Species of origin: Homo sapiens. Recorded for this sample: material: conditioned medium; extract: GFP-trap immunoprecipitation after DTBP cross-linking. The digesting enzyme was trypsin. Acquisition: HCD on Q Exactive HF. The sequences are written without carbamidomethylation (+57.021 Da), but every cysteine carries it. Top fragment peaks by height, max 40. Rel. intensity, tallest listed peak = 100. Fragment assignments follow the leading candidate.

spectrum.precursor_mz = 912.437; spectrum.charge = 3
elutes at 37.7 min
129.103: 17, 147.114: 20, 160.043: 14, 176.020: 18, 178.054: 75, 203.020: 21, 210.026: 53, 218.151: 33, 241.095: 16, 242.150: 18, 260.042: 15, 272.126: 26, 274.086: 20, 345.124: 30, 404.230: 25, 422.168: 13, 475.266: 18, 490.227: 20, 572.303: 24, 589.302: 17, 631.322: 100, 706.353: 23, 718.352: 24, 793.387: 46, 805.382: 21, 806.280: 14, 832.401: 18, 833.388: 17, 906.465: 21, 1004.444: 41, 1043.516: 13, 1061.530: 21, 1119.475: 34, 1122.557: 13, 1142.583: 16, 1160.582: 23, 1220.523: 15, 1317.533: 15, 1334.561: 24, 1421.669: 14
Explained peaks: 147.114 (y1 +K) | 218.151 (y2 +A) | 404.230 (y3 +W) | 475.266 (y4 +A) | 718.352 (y6 +NE) | 832.401 (y7 +N) | 1004.444 (y9 +GN(+0.98)) | 1119.475 (y10 +D) | 1220.523 (y11 +T) | 1334.561 (y12 +N) | 272.126 (b3 +GDV) | 490.227 (b5 +AF) | 589.302 (b6 +V) | 1061.530 (b10) | 1160.582 (b11 +V) | 129.103 (y1-H2O) | 1317.533 (y12-NH3) | 1043.516 (b10-H2O) | 1142.583 (b11-H2O) | 242.150 (int IQ)
Top hit: GDVAFVKDQTVIQNTDGN(+0.98)NNEAWAK (prob. 55%) / GDVAFVKDQTVIQNTDGNN(+0.98)NEAWAK (prob. 40%)
The doubt is over which residue is modified.
Protein match: Serotransferrin (TF, Q29443); Position in protein: 554-578; Species: Bos taurus